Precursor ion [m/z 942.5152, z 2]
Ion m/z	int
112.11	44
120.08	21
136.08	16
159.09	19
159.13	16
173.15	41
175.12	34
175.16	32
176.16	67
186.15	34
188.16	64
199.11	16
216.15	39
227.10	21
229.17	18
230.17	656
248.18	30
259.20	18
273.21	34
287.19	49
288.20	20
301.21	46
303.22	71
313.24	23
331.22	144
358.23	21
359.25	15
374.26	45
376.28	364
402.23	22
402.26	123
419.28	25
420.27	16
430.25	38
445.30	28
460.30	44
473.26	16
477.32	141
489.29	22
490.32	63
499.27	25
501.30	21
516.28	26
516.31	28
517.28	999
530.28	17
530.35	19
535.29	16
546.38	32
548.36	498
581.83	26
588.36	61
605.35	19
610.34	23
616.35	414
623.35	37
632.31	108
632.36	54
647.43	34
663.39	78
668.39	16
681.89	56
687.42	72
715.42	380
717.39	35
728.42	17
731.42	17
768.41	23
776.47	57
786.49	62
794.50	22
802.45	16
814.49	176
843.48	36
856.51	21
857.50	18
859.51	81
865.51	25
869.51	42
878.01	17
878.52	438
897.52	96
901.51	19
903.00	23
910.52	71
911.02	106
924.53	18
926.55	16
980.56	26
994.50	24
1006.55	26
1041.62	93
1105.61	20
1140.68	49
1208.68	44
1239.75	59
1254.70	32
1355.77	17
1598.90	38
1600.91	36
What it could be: {"[+229.1629]-TADVVVM[+15.9949]M[+15.9949]LDATK[+229.1629]": 0.99}
Mods: a TMT 6/10/11-plex tag on the N-terminus, oxidation on M7, oxidation on M8 and a TMT 6/10/11-plex tag on K13; Elemental formula: C75[13C]8H144N16[15N]2O26S2; Monoisotopic mass: 1883.0150 Da; Error: +0.5 ppm; Matched intensity: 65%; Bonds covered: 11 of 12; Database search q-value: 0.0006; Protein match: Developmentally-regulated GTP-binding protein 2 (Drg2, Q9QXB9); Taxon: Mus musculus; Neutral mass: 1883.016 Da; Stretches of unproven order: none
Peak identities: 230.17 is tag ion | 303.22 is a1+ | 331.22 is b1+ | 359.25 is y1-NH3+ | 374.26 is a2+ | 376.28 is y1+ | 402.26 is b2+ | 460.30 is y2-NH3+ | 477.32 is y2+ | 489.29 is a3+ | 499.27 is b3-H2O+ | 517.28 is b3+ | 530.35 is y3-H2O+ | 548.36 is y3+ | 588.36 is a4+ | 616.35 is b4+ | 663.39 is y4+ | 687.42 is a5+ | 715.42 is b5+ | 768.41 is y12-H2O++ | 776.47 is y5+ | 786.49 is a6+ | 814.49 is b6+ | 859.51 is y6-CH4SO+ | 897.52 is b7-CH4SO+ | 910.52 is p-CH4SO++ | 911.02 is p-CH4SO++ isotope | 1006.55 is y7-CH4SO+ | 1105.61 is y8-CH4SO+

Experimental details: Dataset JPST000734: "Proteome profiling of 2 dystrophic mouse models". The sample comes from Mus musculus. The sample: strain: C57BL/6 background; material: tibialis anterior muscle; health: mixed: healthy and Duchenne muscular dystrophy models; time: 16 weeks of age; multiplexed genotypes: wild type, mdx, mdx52 (3 mice each); fraction: IEF fraction 24. The peptides result from digestion with trypsin. Spectra were acquired by HCD fragmentation; the instrument was Q Exactive.